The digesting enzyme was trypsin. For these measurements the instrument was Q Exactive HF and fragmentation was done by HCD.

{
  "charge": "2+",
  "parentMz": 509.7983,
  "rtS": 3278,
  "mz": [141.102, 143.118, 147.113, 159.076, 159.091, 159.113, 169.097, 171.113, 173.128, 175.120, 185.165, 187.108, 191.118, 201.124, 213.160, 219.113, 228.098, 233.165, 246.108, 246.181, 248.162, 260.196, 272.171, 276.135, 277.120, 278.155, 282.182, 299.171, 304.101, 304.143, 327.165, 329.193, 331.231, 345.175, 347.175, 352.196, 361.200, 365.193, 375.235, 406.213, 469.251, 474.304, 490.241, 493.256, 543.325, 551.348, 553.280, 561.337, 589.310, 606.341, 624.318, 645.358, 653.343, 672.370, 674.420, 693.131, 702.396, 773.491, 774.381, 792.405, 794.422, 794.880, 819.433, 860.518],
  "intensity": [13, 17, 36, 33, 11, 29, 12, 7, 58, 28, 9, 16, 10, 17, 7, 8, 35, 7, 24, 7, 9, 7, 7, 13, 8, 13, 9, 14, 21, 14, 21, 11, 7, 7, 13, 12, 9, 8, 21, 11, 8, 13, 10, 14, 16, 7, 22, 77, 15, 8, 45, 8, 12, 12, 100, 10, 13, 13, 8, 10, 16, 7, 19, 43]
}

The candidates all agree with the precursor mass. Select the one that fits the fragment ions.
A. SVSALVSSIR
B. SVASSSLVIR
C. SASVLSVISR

Answer: C
b and y ion matches: 6 for A, 4 for B and 10 for C.

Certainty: almost certain, 99%
Annotation: b2 = 159.076 | y1 = 175.120 | b3-18 = 228.098 | b3 = 246.108 | y5-18^2+ = 272.171 | b4-18 = 327.165 | b4 = 345.175 | y3 = 375.235 | y4 = 474.304 | y5-18 = 543.325 | y5 = 561.337 | y6 = 674.420 | y7 = 773.491 | y8 = 860.518
Likely interfering peptide: LNHQLEGLAFQMK, charge 3, m/z 510.27; its peaks: y1 = 147.113 | y2 = 278.155 | b3 = 365.193 | y3 = 406.213 | y4 = 553.280 | b5 = 606.341 | y5 = 624.318 | b7 = 792.405 | y7 = 794.422